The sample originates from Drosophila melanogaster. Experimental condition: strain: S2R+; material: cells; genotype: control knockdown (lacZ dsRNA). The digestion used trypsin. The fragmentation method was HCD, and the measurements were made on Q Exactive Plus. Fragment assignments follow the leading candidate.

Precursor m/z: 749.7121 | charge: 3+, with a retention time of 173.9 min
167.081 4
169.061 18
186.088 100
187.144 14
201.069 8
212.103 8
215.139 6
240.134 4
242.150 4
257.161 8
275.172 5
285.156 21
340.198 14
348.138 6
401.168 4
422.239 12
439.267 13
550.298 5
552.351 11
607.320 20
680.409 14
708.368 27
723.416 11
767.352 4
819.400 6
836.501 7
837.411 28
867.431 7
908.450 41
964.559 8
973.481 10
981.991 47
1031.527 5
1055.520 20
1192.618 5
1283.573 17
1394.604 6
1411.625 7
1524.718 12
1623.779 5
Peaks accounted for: 169.061 = b2-NH3+, 186.088 = b2+, 212.103 = internal PN, 242.150 = internal IQ, 257.161 = a3+, 275.172 = y2+, 285.156 = b3+, 340.198 = internal PNK, 422.239 = y3+, 439.267 = internal VPNK, 550.298 = y4+, 552.351 = internal PNKVI, 607.320 = y5+, 680.409 = internal PNKVIQ, 708.368 = y6+, 723.416 = b7+, 819.400 = y7-H2O+, 836.501 = b8+, 837.411 = y7+, 867.431 = y14-H2O++, 908.450 = y8+, 964.559 = b9+, 973.481 = y16-NH3++, 981.991 = y16++, 1031.527 = y17++, 1055.520 = y9+, 1192.618 = b10+, 1283.573 = y10+, 1394.604 = y11-NH3+, 1411.625 = y11+, 1524.718 = y12+, 1623.779 = y13+
Top hit: ANVPNKVIQC[Nethylmaleimide]FAETGQFQK
Confidence: very high
Formula: C100H155N27O30S
Calculated mass: 2246.1154 Da
Error: -0.4 ppm
Share of listed intensity explained: 91%
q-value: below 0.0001
Protein match: Clathrin heavy chain (Chc, P29742)
Residues: 483-501
Neutral mass: 2246.114 Da
Stretches of unproven order: A1-N2, P4-K6, Q18-K19